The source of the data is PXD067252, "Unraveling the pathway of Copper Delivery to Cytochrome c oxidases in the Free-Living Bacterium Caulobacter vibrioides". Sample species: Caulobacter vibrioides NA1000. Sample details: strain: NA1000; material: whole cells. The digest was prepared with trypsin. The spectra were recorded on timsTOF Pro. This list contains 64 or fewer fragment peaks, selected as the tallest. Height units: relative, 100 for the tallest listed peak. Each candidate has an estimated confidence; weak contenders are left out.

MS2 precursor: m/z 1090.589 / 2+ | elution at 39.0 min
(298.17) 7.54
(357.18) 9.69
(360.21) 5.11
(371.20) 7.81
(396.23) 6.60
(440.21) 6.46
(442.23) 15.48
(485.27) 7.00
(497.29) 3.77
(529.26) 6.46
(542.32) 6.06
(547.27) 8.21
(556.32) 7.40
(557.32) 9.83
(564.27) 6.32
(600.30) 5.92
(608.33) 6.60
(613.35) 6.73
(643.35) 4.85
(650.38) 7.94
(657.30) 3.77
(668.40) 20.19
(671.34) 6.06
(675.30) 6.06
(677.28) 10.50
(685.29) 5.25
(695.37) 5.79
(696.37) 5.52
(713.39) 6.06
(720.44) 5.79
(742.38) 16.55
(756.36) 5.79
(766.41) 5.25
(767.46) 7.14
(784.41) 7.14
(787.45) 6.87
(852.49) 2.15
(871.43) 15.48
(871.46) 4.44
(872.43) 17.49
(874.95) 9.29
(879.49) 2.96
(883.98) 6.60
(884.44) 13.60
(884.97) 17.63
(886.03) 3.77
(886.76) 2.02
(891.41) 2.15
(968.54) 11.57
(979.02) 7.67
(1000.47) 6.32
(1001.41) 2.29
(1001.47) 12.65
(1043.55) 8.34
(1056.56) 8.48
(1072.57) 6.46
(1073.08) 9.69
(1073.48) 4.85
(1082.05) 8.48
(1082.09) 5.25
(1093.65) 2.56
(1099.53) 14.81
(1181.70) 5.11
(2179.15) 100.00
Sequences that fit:
#1 AAIASPTTAAIIVEPVQ(deam)GEGGAR: moderate, 80%
Identified fragments: 871.43 -> y9 | 1099.53 -> y11 | 968.54 -> b11 | 874.95 -> y18-H2O++ | 1082.05 -> p-NH3++ | 784.41 -> b9 | 883.98 -> y18++ | 1000.47 -> y10 | 675.30 -> y7 | 713.39 -> b8 | 695.37 -> b8-H2O | 756.36 -> y8-H2O | 766.41 -> b9-H2O | 657.30 -> y7-H2O